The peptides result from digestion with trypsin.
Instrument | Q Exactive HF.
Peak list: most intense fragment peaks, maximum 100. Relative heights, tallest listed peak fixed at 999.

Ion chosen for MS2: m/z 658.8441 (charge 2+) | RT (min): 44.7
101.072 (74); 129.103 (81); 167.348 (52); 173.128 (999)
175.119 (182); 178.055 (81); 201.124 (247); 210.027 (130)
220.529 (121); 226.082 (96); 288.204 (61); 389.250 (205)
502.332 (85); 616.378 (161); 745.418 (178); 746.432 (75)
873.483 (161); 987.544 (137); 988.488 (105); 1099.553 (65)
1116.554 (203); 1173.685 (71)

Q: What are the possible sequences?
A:
1. TVENQENLTLR, confident

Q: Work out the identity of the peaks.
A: 101.07 [Q immonium], 173.13 [a2], 175.12 [y1], 201.12 [b2], 288.20 [y2], 389.25 [y3], 502.33 [y4], 616.38 [y5], 745.42 [y6], 873.48 [y7], 1099.55 [y9-NH3], 1116.55 [y9]

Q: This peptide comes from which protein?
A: tRNA uridine 5-carboxymethylaminomethyl modification enzyme MnmG (mnmG, Q97T36), residues 113 to 123.

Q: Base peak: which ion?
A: The m/z 173.128 peak is a2, meaning the first 2 residues (TV), charge 1+, minus CO.

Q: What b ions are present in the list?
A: b2.